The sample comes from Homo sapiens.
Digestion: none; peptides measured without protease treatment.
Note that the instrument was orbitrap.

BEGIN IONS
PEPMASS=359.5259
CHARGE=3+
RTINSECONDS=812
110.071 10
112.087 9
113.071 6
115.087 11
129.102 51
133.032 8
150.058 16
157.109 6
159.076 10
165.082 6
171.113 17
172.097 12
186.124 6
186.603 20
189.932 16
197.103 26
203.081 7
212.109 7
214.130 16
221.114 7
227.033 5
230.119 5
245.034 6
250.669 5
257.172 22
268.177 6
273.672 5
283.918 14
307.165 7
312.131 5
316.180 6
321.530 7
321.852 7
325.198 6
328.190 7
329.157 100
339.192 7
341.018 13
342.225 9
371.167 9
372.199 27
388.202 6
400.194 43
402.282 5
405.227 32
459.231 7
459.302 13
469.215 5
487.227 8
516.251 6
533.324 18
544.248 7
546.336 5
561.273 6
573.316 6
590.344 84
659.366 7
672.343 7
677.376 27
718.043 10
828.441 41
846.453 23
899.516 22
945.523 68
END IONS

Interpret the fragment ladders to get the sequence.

The neutral mass calculated from the precursor m/z 359.5259 and charge 3+ is 1075.556 Da.

y series | from C-terminus | start H2O + H+ (19.018):
y1 150.058: +131.040 = M
y3 405.227: +255.169 = a gap that could be R + V
y4 533.324: +128.097 = K
y5 590.344: +57.020 = G
y6 677.376: +87.032 = S
Intact peptide (MH+) less the final y ion: 399.19 = a stretch that the mass alone does not identify

b ladder from the N-terminus, baseline proton = 1.007:
b2 214.130: +213.123 = a gap that could be G + R, or N + V
b3 329.157: +115.027 = D
b4 400.194: +71.037 = A
b5 487.227: +87.033 = S
b6 544.248: +57.021 = G
b7 672.343: +128.095 = K
b8 828.441: +156.098 = R
From the end of the b ladder to the whole peptide (MH+, less water): 230.11 = a gap that could be M + V

b 828.441 plus y 150.058 differs from the neutral mass plus two protons by 99.07 = V

Putting the steps together: [gap 213.123]DASGKRVM. This is not a full sequence.

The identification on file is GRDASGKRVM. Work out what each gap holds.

Gap 213.123 -> GR (213.123)
Its calculated mass is 1075.556 Da, and the precursor gives 1075.556.

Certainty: 99%
Ion assignments: 112.087 is imm R-NH3, 150.058 is y1+, 159.076 is internal-AS, 165.082 is b3++, 186.124 is internal-GK, 197.103 is b2-NH3+, 214.130 is b2+, 312.131 is b3-NH3+, 329.157 is b3+, 339.192 is y6++, 342.225 is internal-GKR, 372.199 is a4+, 388.202 is y3-NH3+, 400.194 is b4+, 405.227 is y3+, 459.231 is a5+, 469.215 is b5-H2O+, 487.227 is b5+, 516.251 is a6+, 533.324 is y4+, 544.248 is b6+, 573.316 is y5-NH3+, 590.344 is y5+, 659.366 is y6-H2O+, 672.343 is b7+, 677.376 is y6+, 828.441 is b8+